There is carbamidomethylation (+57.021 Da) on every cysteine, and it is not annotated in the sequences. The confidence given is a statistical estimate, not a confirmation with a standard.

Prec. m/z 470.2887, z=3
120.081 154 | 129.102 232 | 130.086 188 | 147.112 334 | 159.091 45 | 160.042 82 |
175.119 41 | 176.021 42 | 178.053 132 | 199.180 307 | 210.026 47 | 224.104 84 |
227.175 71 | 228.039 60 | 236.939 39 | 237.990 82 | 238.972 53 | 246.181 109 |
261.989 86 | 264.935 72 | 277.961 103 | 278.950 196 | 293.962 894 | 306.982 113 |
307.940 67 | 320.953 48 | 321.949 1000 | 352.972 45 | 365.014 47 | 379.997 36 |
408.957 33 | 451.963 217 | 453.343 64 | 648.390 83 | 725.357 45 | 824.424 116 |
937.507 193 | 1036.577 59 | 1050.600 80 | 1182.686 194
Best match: LLEQVRPDVLVK
Estimated confidence: 90%
Could also be: none
Bonds covered: 5 of 11
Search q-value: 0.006
Observed mass: 1407.844 Da
Annotated peaks: [(147.112, "y1"), (246.181, "y2"), (1182.686, "y10"), (648.390, "y11^2"), (227.175, "b2"), (1050.600, "b9"), (129.102, "y1-H2O"), (130.086, "y1-NH3"), (199.180, "a2")]

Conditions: Digestion enzyme: trypsin. The instrument used was Orbitrap Fusion. Fragment m/z values are singly charged equivalents where a charge could be assigned, and as recorded otherwise.